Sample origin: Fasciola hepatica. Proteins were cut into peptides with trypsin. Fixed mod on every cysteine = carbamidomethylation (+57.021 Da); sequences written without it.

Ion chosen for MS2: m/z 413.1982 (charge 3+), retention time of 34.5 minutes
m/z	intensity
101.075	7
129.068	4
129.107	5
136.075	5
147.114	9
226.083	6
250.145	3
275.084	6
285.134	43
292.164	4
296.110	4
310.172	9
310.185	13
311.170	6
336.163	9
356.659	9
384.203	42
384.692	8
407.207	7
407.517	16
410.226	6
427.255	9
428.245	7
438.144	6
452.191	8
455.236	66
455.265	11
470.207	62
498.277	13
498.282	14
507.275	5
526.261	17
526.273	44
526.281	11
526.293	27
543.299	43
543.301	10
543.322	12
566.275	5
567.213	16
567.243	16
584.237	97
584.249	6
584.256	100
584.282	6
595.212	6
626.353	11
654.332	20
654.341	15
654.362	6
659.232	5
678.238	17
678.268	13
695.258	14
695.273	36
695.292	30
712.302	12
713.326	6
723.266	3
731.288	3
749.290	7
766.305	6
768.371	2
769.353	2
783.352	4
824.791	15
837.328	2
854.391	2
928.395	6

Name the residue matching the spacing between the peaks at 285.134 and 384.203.
Delta = 99.069; match: valine (V) (residue mass 99.068).

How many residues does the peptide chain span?
Residues: 10.

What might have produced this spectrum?
1) FHVAAQNCYK [99%]

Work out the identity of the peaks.
b4 = 455.236, y3 = 470.207, b2 = 285.134, b3 = 384.203, y5-NH3 = 695.273, b6 = 654.332, y4-NH3 = 567.213, p-NH3^3 = 407.517, a5 = 498.282, y5 = 712.302, b5 = 526.281, y2 = 310.172, y1 = 147.114, y5^2 = 356.659, b7^2 = 384.692, internal NCY = 438.144, b8 = 928.395, y6-NH3 = 766.305, y4 = 584.249, imm Y = 136.075, y2-H2O = 292.164, y6 = 783.352, y7 = 854.391, b7 = 768.371

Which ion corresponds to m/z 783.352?
Peak m/z 783.352 -> y6: the last 6 residues (AQNCYK), charge 1+.